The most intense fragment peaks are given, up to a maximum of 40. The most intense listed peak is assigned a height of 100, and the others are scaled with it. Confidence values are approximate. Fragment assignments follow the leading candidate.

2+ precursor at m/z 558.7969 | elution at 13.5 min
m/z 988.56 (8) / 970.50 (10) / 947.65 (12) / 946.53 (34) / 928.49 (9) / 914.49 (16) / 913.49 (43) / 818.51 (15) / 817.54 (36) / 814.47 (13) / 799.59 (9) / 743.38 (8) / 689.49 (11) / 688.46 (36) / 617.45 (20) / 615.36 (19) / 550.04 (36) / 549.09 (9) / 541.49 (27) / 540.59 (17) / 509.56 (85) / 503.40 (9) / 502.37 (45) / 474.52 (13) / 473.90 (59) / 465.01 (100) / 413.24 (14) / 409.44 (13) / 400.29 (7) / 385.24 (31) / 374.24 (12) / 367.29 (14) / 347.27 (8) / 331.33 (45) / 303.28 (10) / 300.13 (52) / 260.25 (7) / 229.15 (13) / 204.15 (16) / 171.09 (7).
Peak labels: 204.15 [y2], 303.28 [y3], 374.24 [y4], 502.37 [y5], 617.45 [y6], 688.46 [y7], 817.54 [y8], 409.44 [y8++], 946.53 [y9], 473.90 [y9++], 509.56 [y10++], 171.09 [b2], 300.13 [b3], 615.36 [b6], 743.38 [b7], 814.47 [b8], 913.49 [b9], 970.50 [b10], 400.29 [y8-H2O++], 928.49 [y9-H2O], 550.04 [p-H2O++], 503.40 [y5 isotope], 689.49 [y7 isotope], 818.51 [y8 isotope], 914.49 [b9 isotope], 947.65 [y9 isotope]
Peptide: VAEEADKAVGK
Confidence: 99%
Runners-up: none close
Mods: none; Formula: C47H81N13O18; Calculated monoisotopic mass: 1115.5823 Da; Precursor mass error: -2.7 ppm; Share of listed intensity explained: 67%; Backbone bonds with an ion: 10 of 10; Order taken from the database: none

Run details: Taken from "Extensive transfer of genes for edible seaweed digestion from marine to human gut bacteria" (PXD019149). Sample source (organism): Bacteroides thetaiotaomicron. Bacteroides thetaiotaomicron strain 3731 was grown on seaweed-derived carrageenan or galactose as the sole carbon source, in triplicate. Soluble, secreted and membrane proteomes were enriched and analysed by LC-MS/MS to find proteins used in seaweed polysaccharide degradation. Cells harvested in mid-exponential phase; soluble proteome by sonication, then SDS-PAGE with 10 gel slices and trypsin digestion; nano-UPLC C18 reversed-phase on LTQ-Orbitrap. Sample details: strain: 3731. The peptides come from proteins digested with trypsin. The mass spectrometer used was LTQ Orbitrap Classic, with CID as the fragmentation method. MS2 resolution: low (0.5 m/z tolerance).